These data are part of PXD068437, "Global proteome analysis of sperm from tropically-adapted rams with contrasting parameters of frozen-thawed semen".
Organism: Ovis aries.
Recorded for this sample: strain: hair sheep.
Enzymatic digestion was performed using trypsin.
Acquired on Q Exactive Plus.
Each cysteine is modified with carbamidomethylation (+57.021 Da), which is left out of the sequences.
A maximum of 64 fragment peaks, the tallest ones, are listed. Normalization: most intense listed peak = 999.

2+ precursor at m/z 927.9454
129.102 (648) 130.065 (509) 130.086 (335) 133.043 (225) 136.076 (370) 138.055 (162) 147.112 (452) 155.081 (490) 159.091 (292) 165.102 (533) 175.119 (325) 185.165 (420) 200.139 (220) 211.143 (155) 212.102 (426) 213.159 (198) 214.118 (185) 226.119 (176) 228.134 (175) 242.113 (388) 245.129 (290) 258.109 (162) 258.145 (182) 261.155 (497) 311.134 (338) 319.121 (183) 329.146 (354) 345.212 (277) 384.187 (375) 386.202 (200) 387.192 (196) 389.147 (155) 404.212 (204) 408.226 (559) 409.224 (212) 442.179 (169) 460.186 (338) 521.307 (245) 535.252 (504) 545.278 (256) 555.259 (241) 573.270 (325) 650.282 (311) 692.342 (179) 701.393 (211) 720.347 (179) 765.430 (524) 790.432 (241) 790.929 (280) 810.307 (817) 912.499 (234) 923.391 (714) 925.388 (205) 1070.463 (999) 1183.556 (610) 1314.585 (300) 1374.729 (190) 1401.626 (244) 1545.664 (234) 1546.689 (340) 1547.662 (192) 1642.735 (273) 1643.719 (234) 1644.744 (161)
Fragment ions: 129.102 [y1-H2O]; 130.086 [y1-NH3]; 133.043 [imm C(cam)]; 147.112 [y1]; 185.165 [a2]; 213.159 [b2]; 242.113 [internal PGS]; 258.145 [y2-H2O]; 329.146 [internal PGSS]; 386.202 [y3-H2O]; 387.192 [y3-NH3]; 389.147 [internal LCD]; 404.212 [y3]; 460.186 [internal PGSSM]; 535.252 [y4]; 573.270 [internal PGSSML]; 650.282 [y5]; 810.307 [y6]; 923.391 [y7]; 1070.463 [y8]; 1183.556 [y9]; 1314.585 [y10]; 1401.626 [y11]; 1545.664 [y13]; 1642.735 [y14]
First choice: VLPGSSMLFLCDMQEK - 99%
Formula: C80H131N19O25S3 | Theoretical neutral mass: 1853.8726 Da | Explained intensity: 47%